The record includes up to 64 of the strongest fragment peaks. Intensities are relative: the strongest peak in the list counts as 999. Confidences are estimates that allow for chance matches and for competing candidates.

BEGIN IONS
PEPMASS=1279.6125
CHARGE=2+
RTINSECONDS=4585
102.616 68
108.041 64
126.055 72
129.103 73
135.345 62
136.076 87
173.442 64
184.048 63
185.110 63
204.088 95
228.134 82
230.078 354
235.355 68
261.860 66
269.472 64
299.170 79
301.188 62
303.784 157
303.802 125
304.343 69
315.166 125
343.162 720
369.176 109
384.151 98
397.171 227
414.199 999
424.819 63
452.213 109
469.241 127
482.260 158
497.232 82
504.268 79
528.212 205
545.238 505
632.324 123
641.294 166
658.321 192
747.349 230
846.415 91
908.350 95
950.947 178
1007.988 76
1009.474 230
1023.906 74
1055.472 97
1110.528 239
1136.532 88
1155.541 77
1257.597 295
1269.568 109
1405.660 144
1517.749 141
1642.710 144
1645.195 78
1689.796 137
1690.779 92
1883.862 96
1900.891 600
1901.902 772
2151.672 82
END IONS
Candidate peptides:
  DNIAMLPNGDLFFTYVDQEDIK, probability 0.99
Molecular formula: C115H172N26O38S
Calculated monoisotopic mass: 2557.2047 Da
Mass error: +2.3 ppm
Share of listed intensity explained: 72%
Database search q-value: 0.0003
Order not fixed by the main ion series: D1-N2, P7-N8, G9-D10, L11-F12, E19-K22
Ion assignments: 504.27: y4+, 632.32: y5+, 747.35: y6+, 846.42: y7+, 1009.47: y8+, 1110.53: y9+, 1257.60: y10+, 1517.75: y12+, 1689.80: y14+, 1900.89: y16+, 950.95: y16++, 230.08: b2+, 343.16: b3+, 414.20: b4+, 545.24: b5+, 658.32: b6+, 129.10: y1-H2O+, 1883.86: y16-NH3+, 397.17: b4-NH3+, 528.21: b5-NH3+, 641.29: b6-NH3+, 1136.53: b11-H2O+, 315.17: a3+, 228.13: int. NI, 299.17: int. NIA, 384.15: int. PNGD, 497.23: int. PNGDL, 136.08: imm(Y), 1901.90: y16+ isotope

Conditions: Biological source: Actinia fragacea. Sample conditions: extract: SDT buffer protein extract, trypsin digest. Digestion was done with trypsin. Run on Q Exactive HF, fragmented with HCD.